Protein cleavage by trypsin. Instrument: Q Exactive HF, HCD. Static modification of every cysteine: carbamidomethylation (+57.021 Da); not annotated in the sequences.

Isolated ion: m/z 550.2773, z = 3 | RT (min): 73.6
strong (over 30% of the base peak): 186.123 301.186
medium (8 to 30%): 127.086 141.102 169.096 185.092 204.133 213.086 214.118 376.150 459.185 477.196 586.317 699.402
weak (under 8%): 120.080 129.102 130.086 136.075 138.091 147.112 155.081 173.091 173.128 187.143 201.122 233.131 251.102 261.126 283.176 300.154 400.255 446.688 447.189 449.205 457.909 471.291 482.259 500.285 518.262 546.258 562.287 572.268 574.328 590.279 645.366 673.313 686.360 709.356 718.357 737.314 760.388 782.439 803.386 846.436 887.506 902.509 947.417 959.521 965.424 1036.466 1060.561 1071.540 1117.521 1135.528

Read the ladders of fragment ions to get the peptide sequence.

The precursor is at m/z 550.2773, its charge is 3+, and its neutral mass is 1647.810 Da.

y ladder as read from the C-terminus, with water plus a proton (19.018) as the base:
y1 147.112: +128.094 = K
y2 204.133: +57.021 = G
y3 301.186: +97.053 = P
y4 400.255: +99.069 = V
y5 471.291: +71.036 = A
y6 586.317: +115.026 = D
y7 699.402: +113.085 = L/I
y8 846.436: +147.034 = M(+15.99)
y9 959.521: +113.085 = L/I
y10 1060.561: +101.040 = T
Between the last y ion and the whole peptide (MH+): 588.26 = a gap, not read here

Reading from the N-terminal end, the b series starts at a proton (1.007):
b2 214.118: +213.111 = a gap (could be G + R, or N + V, in either order)
b? 803.386: +589.268 = a gap, not read here

b 214.118 plus y 1060.561 differs from the neutral mass plus two protons by 375.15 = a gap, not read here

Sequence with mass gaps: [213.111 Da][375.15 Da]TLM[+15.9949]LDAVPGK. L is written for L/I.

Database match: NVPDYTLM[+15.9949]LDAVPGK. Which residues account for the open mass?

213.111 = NV (calculated 213.111)
375.15 = PDY (calculated 375.143)
Total: 1647.818 Da calculated, 1647.810 Da from the precursor.

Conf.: 99%
Peak labels: 127.09 is internal PG-CO, 129.10 is y1-H2O, 130.09 is y1-NH3, 136.08 is imm(Y), 147.11 is y1, 155.08 is internal PG, 185.09 is internal PD-CO, 186.12 is a2, 204.13 is y2, 213.09 is internal PD, 214.12 is b2, 233.13 is internal LM[+15.9949]-CO, 261.13 is internal LM[+15.9949], 283.18 is a3, 300.15 is internal LDA, 301.19 is y3, 376.15 is internal PDY, 400.26 is y4, 447.19 is internal M[+15.9949]LDA, 471.29 is y5, 477.20 is internal PDYT, 586.32 is y6, 590.28 is internal PDYTL, 686.36 is y13-CH4SO++, 699.40 is y7, 709.36 is y13-H2O++, 718.36 is y13++, 737.31 is internal PDYTLM[+15.9949], 782.44 is y8-CH4SO, 803.39 is b7, 846.44 is y8, 959.52 is y9, 1060.56 is y10